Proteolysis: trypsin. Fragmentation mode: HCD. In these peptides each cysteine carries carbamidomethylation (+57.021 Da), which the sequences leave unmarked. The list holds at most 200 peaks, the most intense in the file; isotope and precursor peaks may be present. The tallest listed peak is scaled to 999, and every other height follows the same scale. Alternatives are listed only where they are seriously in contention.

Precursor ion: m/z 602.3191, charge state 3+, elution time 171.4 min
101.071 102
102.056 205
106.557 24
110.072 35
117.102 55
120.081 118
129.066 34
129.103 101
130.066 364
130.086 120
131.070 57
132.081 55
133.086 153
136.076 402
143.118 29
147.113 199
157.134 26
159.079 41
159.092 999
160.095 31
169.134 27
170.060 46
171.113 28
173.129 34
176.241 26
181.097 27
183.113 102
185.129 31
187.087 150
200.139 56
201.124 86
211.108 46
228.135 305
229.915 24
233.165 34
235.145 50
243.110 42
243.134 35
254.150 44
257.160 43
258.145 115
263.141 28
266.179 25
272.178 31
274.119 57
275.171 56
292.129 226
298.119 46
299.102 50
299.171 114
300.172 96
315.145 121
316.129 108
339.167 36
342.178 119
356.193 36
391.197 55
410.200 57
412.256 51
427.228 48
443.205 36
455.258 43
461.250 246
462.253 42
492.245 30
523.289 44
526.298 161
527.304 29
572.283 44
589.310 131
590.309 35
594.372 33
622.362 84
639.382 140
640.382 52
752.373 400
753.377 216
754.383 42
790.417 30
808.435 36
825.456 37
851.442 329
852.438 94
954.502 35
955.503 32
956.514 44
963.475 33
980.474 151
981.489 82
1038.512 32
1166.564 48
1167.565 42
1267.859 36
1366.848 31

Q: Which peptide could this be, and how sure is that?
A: VQNLALWEVYQWQK (0.99)

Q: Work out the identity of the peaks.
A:
159.092: imm W
136.076: imm Y
752.373: y5
851.442: y6
228.135: b2
461.250: y3
292.129: int YQ
753.377: y5 13C
102.056: imm E
147.113: y1
526.298: b5
639.382: b6
589.310: y4
315.145: int QW
130.086: y1-NH3
342.178: b3
258.145: y2-NH3
299.171: int NLA
316.129: int WE
101.071: imm Q
129.103: y1-H2O
300.172: int LW
852.438: y6 13C
622.362: b6-NH3
200.139: a2
275.171: y2
391.197: int VYQ
640.382: b6 13C
412.256: int NLAL
235.145: int VY-CO
427.228: int QNLA
1166.564: y8
211.108: b2-NH3
298.119: int WE-H2O
572.283: y4-NH3
455.258: b4
257.160: y2-H2O
462.253: y3 13C
243.110: int QN
754.383: y5 13C2
1167.565: y8 13C
825.456: b7
808.435: b7-NH3
443.205: int QWQ
356.193: int QNL
954.502: b8
590.309: y4 13C
955.503: b8 13C
272.178: int LW-CO
160.095: imm W 13C
185.129: int LA
527.304: b5 13C
263.141: int VY
157.134: int LA-CO

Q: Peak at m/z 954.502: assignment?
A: The peak at m/z 954.502 is b8: the first 8 residues (VQNLALWE), charge 1+.

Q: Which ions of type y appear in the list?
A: y1, y2, y3, y4, y5, y6 and y8.

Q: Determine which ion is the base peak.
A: The identity of the m/z 159.092 peak is imm W: the immonium ion of tryptophan.